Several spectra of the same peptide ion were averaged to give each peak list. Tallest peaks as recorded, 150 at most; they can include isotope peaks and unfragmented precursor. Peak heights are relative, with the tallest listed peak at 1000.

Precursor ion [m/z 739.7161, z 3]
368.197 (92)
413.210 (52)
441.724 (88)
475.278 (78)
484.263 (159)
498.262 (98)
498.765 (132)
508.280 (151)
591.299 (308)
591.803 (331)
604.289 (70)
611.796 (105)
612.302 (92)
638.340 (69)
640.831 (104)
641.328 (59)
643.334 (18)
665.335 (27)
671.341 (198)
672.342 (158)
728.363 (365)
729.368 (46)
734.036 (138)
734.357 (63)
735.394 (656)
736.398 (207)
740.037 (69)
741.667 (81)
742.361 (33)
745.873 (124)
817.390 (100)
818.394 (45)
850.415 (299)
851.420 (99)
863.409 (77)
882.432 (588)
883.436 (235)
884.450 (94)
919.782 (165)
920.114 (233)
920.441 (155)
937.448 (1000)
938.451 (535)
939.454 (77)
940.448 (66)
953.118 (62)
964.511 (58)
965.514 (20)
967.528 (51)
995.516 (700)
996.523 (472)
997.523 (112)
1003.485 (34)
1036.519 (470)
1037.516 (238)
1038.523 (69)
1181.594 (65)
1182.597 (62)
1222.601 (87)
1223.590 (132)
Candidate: HVTGLYGPGIWVSDPYGLTGK, high
Modifications: none | Calculated monoisotopic mass: 2216.1266 Da | From protein: Photosystem II CP47 reaction center protein (psbB, P05641) | Protein positions: 157-177
Fragment annotation: y7++ at 368.197; b8++ at 413.210; b9++ at 441.724; y5 at 475.278; b10++ at 498.262; b5 at 508.280; b11++ at 591.299; b11++ M+1 at 591.803; y11++ at 611.796; y11++ M+1 at 612.302; y6 at 638.340; b12++ at 640.831; b12++ M+1 at 641.328; b6 at 671.341; b6 M+1 at 672.342; b7 at 728.363; b7 M+1 at 729.368; precursor-NH3+++ at 734.036; y7 at 735.394; y7 M+1 at 736.398; y8 at 850.415; y8 M+1 at 851.420; b9 at 882.432; b9 M+1 at 883.436; b9 M+2 at 884.450; y9 at 937.448; y9 M+1 at 938.451; y9 M+2 at 939.454; y9 M+3 at 940.448; a10 at 967.528; b10 at 995.516; b10 M+1 at 996.523; b10 M+2 at 997.523; y10 at 1036.519; y10 M+1 at 1037.516; y10 M+2 at 1038.523; b11 at 1181.594; b11 M+1 at 1182.597; y11 at 1222.601

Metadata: Sample: Zea mays. MS2 fragmentation method: CID.